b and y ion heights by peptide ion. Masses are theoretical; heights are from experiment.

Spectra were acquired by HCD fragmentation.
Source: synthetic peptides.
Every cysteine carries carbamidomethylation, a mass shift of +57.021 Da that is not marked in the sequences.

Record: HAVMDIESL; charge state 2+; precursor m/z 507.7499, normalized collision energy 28
add_peak(110.071, 68) <immonium H>;
add_peak(132.102, 609) <y1>;
add_peak(209.103, 192) <b2>;
add_peak(219.134, 999) <y2>;
add_peak(277.623, 12) <b5^2+>;
add_peak(308.172, 161) <b3>;
add_peak(334.165, 35) <b6^2+>;
add_peak(348.177, 20) <y3>;
add_peak(398.687, 35) <b7^2+>;
add_peak(439.212, 108) <b4>;
add_peak(442.203, 44) <b8^2+>;
add_peak(554.239, 799) <b5>;
add_peak(667.323, 809) <b6>;
add_peak(796.366, 810) <b7>

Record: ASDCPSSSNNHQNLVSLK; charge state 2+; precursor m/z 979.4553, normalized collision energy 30
add_peak(147.113, 320) <y1>;
add_peak(260.197, 107) <y2>;
add_peak(274.103, 103) <b3>;
add_peak(347.229, 898) <y3>;
add_peak(434.134, 307) <b4>;
add_peak(446.297, 289) <y4>;
add_peak(673.424, 242) <y6>;
add_peak(762.892, 999) <y14^2+>;
add_peak(801.483, 143) <y7>;
add_peak(842.907, 411) <y15^2+>;
add_peak(900.421, 96) <y16^2+>;
add_peak(938.542, 146) <y8>;
add_peak(1253.660, 255) <y11>;
add_peak(1285.486, 88) <b12>;
add_peak(1427.724, 95) <y13>;
add_peak(1524.776, 427) <y14>;
add_peak(1611.682, 127) <b15>

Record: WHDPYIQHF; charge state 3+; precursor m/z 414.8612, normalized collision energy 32
add_peak(166.086, 767) <y1>;
add_peak(303.145, 999) <y2>;
add_peak(324.146, 381) <b2>;
add_peak(439.172, 617) <b3>;
add_peak(536.225, 252) <b4>;
add_peak(544.288, 196) <y4>

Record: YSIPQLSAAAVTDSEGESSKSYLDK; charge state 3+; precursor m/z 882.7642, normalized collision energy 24
add_peak(147.113, 44) <y1>;
add_peak(251.103, 190) <b2>;
add_peak(262.140, 27) <y2>;
add_peak(364.187, 39) <b3>;
add_peak(557.275, 33) <y10^2+>;
add_peak(625.319, 39) <y5>;
add_peak(665.312, 21) <y12^2+>;
add_peak(773.349, 69) <y14^2+>;
add_peak(822.884, 45) <y15^2+>;
add_peak(858.402, 77) <y16^2+>;
add_peak(893.921, 72) <y17^2+>;
add_peak(927.478, 30) <y8>;
add_peak(929.439, 108) <y18^2+>;
add_peak(972.955, 331) <y19^2+>;
add_peak(1029.497, 294) <y20^2+>;
add_peak(1056.521, 30) <y9>;
add_peak(1093.527, 73) <y21^2+>;
add_peak(1113.542, 51) <y10>;
add_peak(1142.053, 999) <y22^2+>;
add_peak(1198.595, 46) <y23^2+>;
add_peak(1242.111, 30) <y24^2+>;
add_peak(1242.585, 45) <y11>;
add_peak(1329.617, 29) <y12>;
add_peak(1545.692, 37) <y14>

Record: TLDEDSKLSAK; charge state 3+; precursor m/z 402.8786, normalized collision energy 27
add_peak(147.113, 126) <y1>;
add_peak(215.139, 136) <b2>;
add_peak(218.150, 60) <y2>;
add_peak(273.684, 8) <y5^2+>;
add_peak(305.182, 112) <y3>;
add_peak(317.200, 213) <y6^2+>;
add_peak(330.166, 22) <b3>;
add_peak(374.714, 109) <y7^2+>;
add_peak(418.266, 163) <y4>;
add_peak(439.235, 146) <y8^2+>;
add_peak(496.748, 999) <y9^2+>;
add_peak(546.361, 55) <y5>;
add_peak(553.290, 234) <y10^2+>;
add_peak(574.235, 9) <b5>;
add_peak(633.393, 148) <y6>;
add_peak(748.420, 293) <y7>;
add_peak(877.463, 67) <y8>;
add_peak(992.490, 59) <y9>

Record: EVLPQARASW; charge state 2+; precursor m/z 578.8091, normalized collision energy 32
add_peak(205.097, 60) <y1>;
add_peak(229.118, 311) <b2>;
add_peak(292.129, 35) <y2>;
add_peak(342.202, 20) <b3>;
add_peak(408.212, 558) <y7^2+>;
add_peak(464.754, 57) <y8^2+>;
add_peak(519.267, 29) <y4>;
add_peak(590.305, 116) <y5>;
add_peak(718.363, 157) <y6>;
add_peak(794.452, 8) <b7>;
add_peak(815.416, 999) <y7>;
add_peak(928.500, 139) <y8>;
add_peak(952.521, 18) <b9>

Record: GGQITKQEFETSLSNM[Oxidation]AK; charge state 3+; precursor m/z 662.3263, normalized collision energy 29
add_peak(115.050, 104) <b2>;
add_peak(147.113, 178) <y1>;
add_peak(218.150, 86) <y2>;
add_peak(243.109, 475) <b3>;
add_peak(340.176, 53) <y6^2+>;
add_peak(356.193, 105) <b4>;
add_peak(365.185, 85) <y3>;
add_peak(421.722, 89) <b8^2+>;
add_peak(434.216, 73) <y8^2+>;
add_peak(457.241, 105) <b5>;
add_peak(479.228, 197) <y4>;
add_peak(495.256, 58) <b9^2+>;
add_peak(559.777, 118) <b10^2+>;
add_peak(566.260, 999) <y5>;
add_peak(572.271, 34) <y10^2+>;
add_peak(610.301, 91) <b11^2+>;
add_peak(636.792, 29) <y11^2+>;
add_peak(653.817, 235) <b12^2+>;
add_peak(679.344, 555) <y6>;
add_peak(713.394, 127) <b7>;
add_peak(764.869, 112) <y13^2+>;
add_peak(766.376, 669) <y7>;
add_peak(815.393, 297) <y14^2+>;
add_peak(842.437, 410) <b8>;
add_peak(867.424, 677) <y8>;
add_peak(871.935, 210) <y15^2+>;
add_peak(935.964, 30) <y16^2+>;
add_peak(989.505, 189) <b9>;
add_peak(996.467, 197) <y9>;
add_peak(1118.548, 129) <b10>;
add_peak(1143.535, 74) <y10>;
add_peak(1219.595, 29) <b11>

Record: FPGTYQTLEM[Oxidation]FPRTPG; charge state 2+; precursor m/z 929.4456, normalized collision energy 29
add_peak(173.092, 154) <y2>;
add_peak(245.128, 224) <b2>;
add_peak(274.140, 49) <y3>;
add_peak(302.150, 150) <b3>;
add_peak(403.198, 270) <b4>;
add_peak(430.241, 92) <y4>;
add_peak(527.294, 759) <y5>;
add_peak(566.261, 135) <b5>;
add_peak(674.362, 386) <y6>;
add_peak(694.320, 165) <b6>;
add_peak(778.874, 18) <y13^2+>;
add_peak(792.879, 103) <b13^2+>;
add_peak(795.367, 72) <b7>;
add_peak(821.397, 302) <y7>;
add_peak(843.403, 204) <b14^2+>;
add_peak(855.911, 999) <y15^2+>;
add_peak(908.451, 94) <b8>;
add_peak(950.440, 376) <y8>;
add_peak(1037.494, 80) <b9>;
add_peak(1063.524, 317) <y9>;
add_peak(1164.572, 544) <y10>;
add_peak(1184.529, 80) <b10>;
add_peak(1292.630, 420) <y11>;
add_peak(1331.598, 80) <b11>;
add_peak(1455.694, 257) <y12>;
add_peak(1556.741, 61) <y13>;
add_peak(1613.763, 207) <y14>

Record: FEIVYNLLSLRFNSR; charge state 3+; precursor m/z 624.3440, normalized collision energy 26
add_peak(175.119, 4) <y1>;
add_peak(277.118, 415) <b2>;
add_peak(390.202, 129) <b3>;
add_peak(440.243, 28) <y7^2+>;
add_peak(489.271, 27) <b4>;
add_peak(496.785, 33) <y8^2+>;
add_peak(553.327, 23) <y9^2+>;
add_peak(610.349, 115) <y10^2+>;
add_peak(691.881, 557) <y11^2+>;
add_peak(741.415, 659) <y12^2+>;
add_peak(797.957, 999) <y13^2+>;
add_peak(862.478, 142) <y14^2+>

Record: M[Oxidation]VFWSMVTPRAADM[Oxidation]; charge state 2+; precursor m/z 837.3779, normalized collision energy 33
add_peak(166.053, 682) <y1>;
add_peak(247.111, 852) <b2>;
add_peak(394.180, 999) <b3>;
add_peak(676.308, 366) <y6>;
add_peak(777.356, 489) <y7>;
add_peak(876.424, 297) <y8>;
add_peak(1007.465, 315) <y9>;
add_peak(1094.497, 577) <y10>;
add_peak(1280.576, 381) <y11>;
add_peak(1427.645, 155) <y12>